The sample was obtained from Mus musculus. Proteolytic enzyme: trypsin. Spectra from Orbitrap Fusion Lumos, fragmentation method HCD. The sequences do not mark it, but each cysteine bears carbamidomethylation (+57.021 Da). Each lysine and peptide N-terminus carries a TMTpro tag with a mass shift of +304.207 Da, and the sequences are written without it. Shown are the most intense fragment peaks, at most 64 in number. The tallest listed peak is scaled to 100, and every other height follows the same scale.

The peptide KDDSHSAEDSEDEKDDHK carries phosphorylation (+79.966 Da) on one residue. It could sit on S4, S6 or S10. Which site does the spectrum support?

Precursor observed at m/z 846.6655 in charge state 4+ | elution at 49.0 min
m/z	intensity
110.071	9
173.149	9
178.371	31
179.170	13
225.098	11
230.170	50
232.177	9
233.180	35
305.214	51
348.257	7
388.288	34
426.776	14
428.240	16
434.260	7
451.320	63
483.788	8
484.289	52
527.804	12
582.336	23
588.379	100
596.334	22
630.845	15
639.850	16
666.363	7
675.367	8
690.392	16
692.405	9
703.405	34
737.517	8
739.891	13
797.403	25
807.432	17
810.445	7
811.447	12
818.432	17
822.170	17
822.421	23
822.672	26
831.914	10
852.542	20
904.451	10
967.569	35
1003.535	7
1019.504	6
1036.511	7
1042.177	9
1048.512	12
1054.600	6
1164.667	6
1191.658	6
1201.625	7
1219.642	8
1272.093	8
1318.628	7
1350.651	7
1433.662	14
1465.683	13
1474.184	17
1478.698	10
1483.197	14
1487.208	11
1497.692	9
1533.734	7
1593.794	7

Answer: S10 (KDDSHSAEDS(+79.97)EDEKDDHK). Ion(s) b6^2 at 639.850, b8^2 at 739.891 and b9^2 at 797.403: match for S10, no match for S6. Agreement with b5^2 at 596.334, b6^2 at 639.850 and b9^2 at 797.403 is found for S10 but not for S4.

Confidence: 99%
Explained peaks: 451.320 y1; 588.379 y2; 703.405 y3; 818.432 y4; 690.392 y6^2; 737.517 b1; 852.542 b2; 426.776 b2^2; 967.569 b3; 484.289 b3^2; 1054.600 b4; 527.804 b4^2; 1191.658 b5; 596.334 b5^2; 639.850 b6^2; 675.367 b7^2; 739.891 b8^2; 1593.794 b9; 797.403 b9^2; 904.451 y10-H3PO4^2; 630.845 b6-H2O^2; 666.363 b7-H2O^2; 831.914 b10-H3PO4^2; 822.170 precursor-H3PO4^4; 225.098 internal SH; 110.071 immonium H; 305.214 intact tag; 822.421 precursor-H3PO4^4+i; 822.672 precursor-H3PO4^4+2i